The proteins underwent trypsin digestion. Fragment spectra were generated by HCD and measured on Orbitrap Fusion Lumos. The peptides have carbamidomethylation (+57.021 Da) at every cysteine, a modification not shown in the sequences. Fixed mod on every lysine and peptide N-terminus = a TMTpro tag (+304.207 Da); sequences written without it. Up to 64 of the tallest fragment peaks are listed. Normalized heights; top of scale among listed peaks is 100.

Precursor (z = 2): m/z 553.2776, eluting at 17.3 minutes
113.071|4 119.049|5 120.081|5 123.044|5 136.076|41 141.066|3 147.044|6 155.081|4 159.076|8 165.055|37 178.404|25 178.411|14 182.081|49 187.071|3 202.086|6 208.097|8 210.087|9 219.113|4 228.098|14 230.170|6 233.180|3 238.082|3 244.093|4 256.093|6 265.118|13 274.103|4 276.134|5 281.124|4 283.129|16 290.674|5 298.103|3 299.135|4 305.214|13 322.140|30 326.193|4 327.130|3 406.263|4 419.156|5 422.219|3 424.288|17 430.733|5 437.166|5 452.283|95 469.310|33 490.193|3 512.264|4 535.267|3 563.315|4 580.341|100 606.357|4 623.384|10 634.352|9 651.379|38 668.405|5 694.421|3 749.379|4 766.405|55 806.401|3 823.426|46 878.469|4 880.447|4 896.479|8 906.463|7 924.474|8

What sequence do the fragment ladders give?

The 2+ precursor at m/z 553.2776 corresponds to a neutral mass of 1104.541 Da.

b ladder (N-terminus first), start = proton (1.007):
b1 452.283: +451.276 = F with the terminal +304.21
b2 580.341: +128.058 = Q
b3 651.379: +71.038 = A
b4 766.405: +115.026 = D
b5 823.426: +57.021 = G
b6 924.474: +101.048 = T
How far from the last b ion to MH+ minus water? 163.06 = Y

The matched peptide reads FQADGTY and has a calculated mass of 1104.541 Da.

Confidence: confident, 99%
Peaks accounted for: y1 at 182.081, y2 at 283.129, b1 at 452.283, b2 at 580.341, b3 at 651.379, b4 at 766.405, b5 at 823.426, b6 at 924.474, y2-H2O at 265.118, y3-H2O at 322.140, y4-H2O at 437.166, b2-NH3 at 563.315, b3-NH3 at 634.352, b4-NH3 at 749.379, b5-NH3 at 806.401, b6-H2O at 906.463, a1 at 424.288, a3 at 623.384, a6 at 896.479, internal-GT-H2O at 141.066, internal-GT at 159.076, internal-AD at 187.071, internal-ADG at 244.093, internal-DGT-H2O at 256.093, internal-DGT at 274.103, imm F at 120.081, imm Y at 136.076, tag ion at 305.214